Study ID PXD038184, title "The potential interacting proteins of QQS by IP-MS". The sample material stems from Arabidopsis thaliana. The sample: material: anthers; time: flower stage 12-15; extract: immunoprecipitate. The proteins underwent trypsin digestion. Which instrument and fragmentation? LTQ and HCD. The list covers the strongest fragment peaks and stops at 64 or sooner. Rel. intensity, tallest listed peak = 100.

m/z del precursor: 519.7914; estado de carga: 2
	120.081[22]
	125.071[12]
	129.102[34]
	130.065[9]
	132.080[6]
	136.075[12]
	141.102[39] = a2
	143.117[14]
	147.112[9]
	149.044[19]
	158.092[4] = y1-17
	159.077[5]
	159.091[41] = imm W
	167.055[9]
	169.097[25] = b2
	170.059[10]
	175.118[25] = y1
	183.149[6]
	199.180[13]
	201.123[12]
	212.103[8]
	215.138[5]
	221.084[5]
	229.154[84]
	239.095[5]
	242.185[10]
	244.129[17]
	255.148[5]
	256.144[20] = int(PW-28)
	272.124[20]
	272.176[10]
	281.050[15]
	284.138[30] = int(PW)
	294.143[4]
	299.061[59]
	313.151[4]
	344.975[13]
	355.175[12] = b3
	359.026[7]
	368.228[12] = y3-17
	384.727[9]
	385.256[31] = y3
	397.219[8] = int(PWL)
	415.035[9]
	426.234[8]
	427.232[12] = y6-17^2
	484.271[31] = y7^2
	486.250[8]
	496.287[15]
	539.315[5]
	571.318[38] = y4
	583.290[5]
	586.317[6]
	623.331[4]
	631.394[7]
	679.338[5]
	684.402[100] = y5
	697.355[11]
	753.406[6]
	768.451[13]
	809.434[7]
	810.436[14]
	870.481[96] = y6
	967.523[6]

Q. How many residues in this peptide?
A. Residues: 8.

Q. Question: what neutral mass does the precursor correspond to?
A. The m/z less the proton mass (1.00728), all multiplied by 2, is 1037.568 Da.

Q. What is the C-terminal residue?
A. R (arginine).

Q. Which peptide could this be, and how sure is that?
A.
1) APWLE(cam)PLR [0.90]